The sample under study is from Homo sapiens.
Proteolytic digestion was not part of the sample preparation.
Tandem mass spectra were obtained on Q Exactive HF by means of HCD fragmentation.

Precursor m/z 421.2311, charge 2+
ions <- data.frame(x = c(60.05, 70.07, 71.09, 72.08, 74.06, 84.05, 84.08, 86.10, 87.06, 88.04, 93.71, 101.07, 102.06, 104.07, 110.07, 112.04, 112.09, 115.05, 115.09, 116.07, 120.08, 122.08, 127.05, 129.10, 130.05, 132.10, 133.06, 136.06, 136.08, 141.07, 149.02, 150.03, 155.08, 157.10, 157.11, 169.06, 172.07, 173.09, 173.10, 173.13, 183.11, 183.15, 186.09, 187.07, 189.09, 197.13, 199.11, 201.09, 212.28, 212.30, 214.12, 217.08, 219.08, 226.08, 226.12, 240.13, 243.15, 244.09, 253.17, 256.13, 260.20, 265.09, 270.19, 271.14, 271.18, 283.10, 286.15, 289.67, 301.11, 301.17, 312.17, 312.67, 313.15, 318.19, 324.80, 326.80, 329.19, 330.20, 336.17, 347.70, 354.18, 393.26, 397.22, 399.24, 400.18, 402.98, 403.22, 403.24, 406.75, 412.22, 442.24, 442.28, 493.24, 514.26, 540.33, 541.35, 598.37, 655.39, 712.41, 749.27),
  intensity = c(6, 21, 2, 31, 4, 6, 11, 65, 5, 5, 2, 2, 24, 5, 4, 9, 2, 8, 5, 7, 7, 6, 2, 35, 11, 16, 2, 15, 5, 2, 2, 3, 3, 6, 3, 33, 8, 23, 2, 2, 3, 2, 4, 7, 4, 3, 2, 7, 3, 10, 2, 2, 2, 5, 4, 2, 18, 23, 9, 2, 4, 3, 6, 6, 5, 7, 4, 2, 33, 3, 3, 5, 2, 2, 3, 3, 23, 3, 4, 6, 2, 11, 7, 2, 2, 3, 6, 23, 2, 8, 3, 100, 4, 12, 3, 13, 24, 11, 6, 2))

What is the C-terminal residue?
Proline, i.e. P.

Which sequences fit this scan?
[Acetyl]-SGGGVIRGP
Confidence in the match: very high, 99%

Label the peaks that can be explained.
y4 442.28; L/I immonium 86.10; internal GV-CO 129.10; b2-H2O 169.06; b4 301.11; V immonium 72.08; y6 598.37; a1 102.06; y2 173.09; y3 329.19; b3 244.09; P immonium 70.07; y5 541.35; b1 130.05; y7 655.39; internal GG 115.05; p-H2O 2+ 412.22; internal GGG 172.07; b4-H2O 283.10; b2 187.07; y1 116.07; S immonium 60.05; internal GGGV 271.14; internal IR 270.19; y8 712.41; internal GV 157.10; b3-H2O 226.08; internal GG-CO 87.06; y5 2+ 271.18; y2-H2O 155.08; y3-NH3 312.17; b5 400.18; internal GGV 214.12; R-NH3 immonium 112.09

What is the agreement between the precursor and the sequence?
Taking 421.2300 as the calculated m/z, the error equals +2.7 ppm.